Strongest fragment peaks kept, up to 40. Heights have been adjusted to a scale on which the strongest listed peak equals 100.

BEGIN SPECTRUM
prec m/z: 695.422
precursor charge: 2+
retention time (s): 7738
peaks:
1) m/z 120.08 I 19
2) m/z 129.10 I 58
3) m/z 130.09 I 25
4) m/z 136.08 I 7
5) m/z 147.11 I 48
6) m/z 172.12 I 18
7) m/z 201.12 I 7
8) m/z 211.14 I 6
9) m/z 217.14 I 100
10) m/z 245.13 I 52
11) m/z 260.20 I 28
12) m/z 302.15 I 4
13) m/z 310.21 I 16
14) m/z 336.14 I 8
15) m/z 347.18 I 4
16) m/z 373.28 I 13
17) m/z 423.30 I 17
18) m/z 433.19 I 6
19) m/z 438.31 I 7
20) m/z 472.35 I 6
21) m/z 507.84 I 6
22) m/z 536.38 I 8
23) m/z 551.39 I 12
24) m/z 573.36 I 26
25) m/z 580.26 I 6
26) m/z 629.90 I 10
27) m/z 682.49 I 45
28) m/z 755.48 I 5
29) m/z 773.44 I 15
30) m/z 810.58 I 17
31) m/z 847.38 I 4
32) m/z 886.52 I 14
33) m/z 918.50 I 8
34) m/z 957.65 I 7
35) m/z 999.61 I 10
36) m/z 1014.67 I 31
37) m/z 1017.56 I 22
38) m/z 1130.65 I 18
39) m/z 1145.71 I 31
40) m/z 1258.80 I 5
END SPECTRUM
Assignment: MLMGFKPLVLLK
Confidence: confident
Could also be: none close
Bond coverage: 10 of 11
Protein match: X-ray repair cross-complementing protein 6 (XRCC6, P12956)
Position in protein: 346-357
Fragment assignments: 120.08 immonium F; 129.10 y1-H2O; 130.09 y1-NH3; 147.11 y1; 211.14 internal PL; 217.14 a2; 245.13 b2; 260.20 y2; 302.15 internal LMG; 310.21 internal PLV; 336.14 internal MGF; 373.28 y3; 423.30 internal PLVL; 433.19 b4; 438.31 internal KPLV; 472.35 y4; 507.84 y9(2+); 536.38 internal PLVLL; 573.36 y10(2+); 580.26 b5; 629.90 y11(2+); 682.49 y6; 810.58 y7; 918.50 b8; 957.65 y8; 1014.67 y9; 1017.56 b9; 1130.65 b10; 1145.71 y10; 1258.80 y11

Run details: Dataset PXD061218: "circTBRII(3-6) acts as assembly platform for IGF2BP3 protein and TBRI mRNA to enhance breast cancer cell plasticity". Organism of origin: Homo sapiens. Experimental condition: strain: MDA-MB-231; material: cell lysate; extract: RNA pull-down with biotinylated antisense probe, on-bead tryptic digest. Digestion enzyme: trypsin. Mass spectrometer: Orbitrap Exploris 480. Fragmentation method: HCD.